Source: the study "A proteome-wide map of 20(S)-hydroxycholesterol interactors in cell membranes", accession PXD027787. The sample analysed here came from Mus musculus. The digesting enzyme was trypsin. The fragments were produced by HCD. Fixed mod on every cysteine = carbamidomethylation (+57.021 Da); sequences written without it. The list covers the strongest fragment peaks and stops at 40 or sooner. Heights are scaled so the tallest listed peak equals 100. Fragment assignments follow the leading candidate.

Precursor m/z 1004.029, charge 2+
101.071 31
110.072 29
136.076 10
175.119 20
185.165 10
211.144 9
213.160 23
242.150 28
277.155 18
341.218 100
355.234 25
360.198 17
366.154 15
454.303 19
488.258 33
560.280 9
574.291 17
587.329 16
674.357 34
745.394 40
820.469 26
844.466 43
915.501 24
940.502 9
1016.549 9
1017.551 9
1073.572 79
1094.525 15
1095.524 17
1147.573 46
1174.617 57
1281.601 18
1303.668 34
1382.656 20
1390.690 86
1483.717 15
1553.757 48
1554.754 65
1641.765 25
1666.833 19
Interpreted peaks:
- 175.119: y1 +R
- 360.198: y3 +GQ
- 488.258: y5 +GA
- 587.329: y6 +V
- 674.357: y7 +S
- 745.394: y8 +A
- 844.466: y9 +V
- 915.501: y10 +A
- 1016.549: y11 +T
- 1073.572: y12 +G
- 1174.617: y13 +T
- 1303.668: y14 +E
- 1390.690: y15 +S
- 1553.757: y16 +Y
- 1666.833: y17 +L
- 213.160: b2 +VL
- 341.218: b3 +Q
- 454.303: b4 +L
- 185.165: a2
- 242.150: LQ internal
- 277.155: LY internal
- 355.234: LQL internal
- 101.071: Imm-Q
- 136.076: Imm-Y
- 1017.551: y11 isotope
- 1554.754: y16 isotope
Candidates, best first:
1) VLQLYSETGTAVASVGAGQR (confidence 99%)
Mods: none | Formula: C86H143N25O30 | Theoretical neutral mass: 2006.0433 Da | Intensity explained: 77% | Backbone bonds with an ion: 16 of 19 | Protein match: Alanine--tRNA ligase, mitochondrial (Aars2, Q14CH7) | Taxon: Mus musculus | Neutral mass: 2006.043 Da